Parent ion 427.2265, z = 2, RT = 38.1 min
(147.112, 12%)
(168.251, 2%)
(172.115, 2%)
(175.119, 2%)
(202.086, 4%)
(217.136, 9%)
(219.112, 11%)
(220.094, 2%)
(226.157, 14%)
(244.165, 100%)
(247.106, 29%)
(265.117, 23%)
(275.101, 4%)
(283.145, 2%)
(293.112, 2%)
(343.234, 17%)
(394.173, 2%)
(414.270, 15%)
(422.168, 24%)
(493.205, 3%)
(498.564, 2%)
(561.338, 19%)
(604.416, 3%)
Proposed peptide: EYFAVPK (0.99)
Mods: none; Calculated mass: 852.4382 Da; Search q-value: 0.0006
Fragment assignments: y1 = 147.112, y2 = 244.165, y3 = 343.234, y4 = 414.270, y5 = 561.338, b2 = 293.112, b2-H2O = 275.101, b3-H2O = 422.168, b4-H2O = 493.205, a2 = 265.117, internal FA = 219.112

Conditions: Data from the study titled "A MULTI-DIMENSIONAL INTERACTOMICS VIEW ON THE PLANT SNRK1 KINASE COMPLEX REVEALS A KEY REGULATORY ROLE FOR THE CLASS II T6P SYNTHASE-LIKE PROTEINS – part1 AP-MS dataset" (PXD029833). Taxonomy: Arabidopsis thaliana. enzyme=trypsin.